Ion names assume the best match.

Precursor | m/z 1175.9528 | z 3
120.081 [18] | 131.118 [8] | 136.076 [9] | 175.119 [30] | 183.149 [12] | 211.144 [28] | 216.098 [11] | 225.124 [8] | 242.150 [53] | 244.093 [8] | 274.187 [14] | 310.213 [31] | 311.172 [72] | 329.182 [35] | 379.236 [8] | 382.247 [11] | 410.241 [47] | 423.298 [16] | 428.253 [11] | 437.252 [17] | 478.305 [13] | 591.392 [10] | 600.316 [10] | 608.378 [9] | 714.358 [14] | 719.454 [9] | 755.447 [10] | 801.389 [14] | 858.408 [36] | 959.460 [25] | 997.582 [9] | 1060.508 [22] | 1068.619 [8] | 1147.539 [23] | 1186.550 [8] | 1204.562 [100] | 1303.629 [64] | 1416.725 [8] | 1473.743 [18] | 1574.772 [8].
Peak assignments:
120.081: Imm-F
136.076: Imm-Y
175.119: y1+
183.149: int. PL-CO
211.144: int. PL
216.098: int. QS
225.124: b2-NH3+
242.150: b2+
244.093: int. DQ
274.187: y2+
310.213: int. VPL
311.172: b3-H2O+
329.182: b3+
410.241: b4-H2O+
423.298: int. PLVI
428.253: b4+
437.252: y3+
600.316: y4+
608.378: int. PLVIGQ
714.358: y5+
801.389: y6+
858.408: y7+
959.460: y8+
1060.508: y9+
1147.539: y10+
1186.550: y11-H2O+
1204.562: y11+
1303.629: y12+
1416.725: y13+
1473.743: y14+
1574.772: y15+
Candidates, best first: {"IQSVPLVIGQFLEAVDQNTGIVGSTTGSNYYVR": "highly likely"}
Mods: none; Error: +6.1 ppm; Backbone bonds with an ion: 18 of 32; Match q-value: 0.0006

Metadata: Sample source (organism): Drosophila melanogaster. Protease: trypsin. Instrument = Q Exactive; fragmentation = HCD.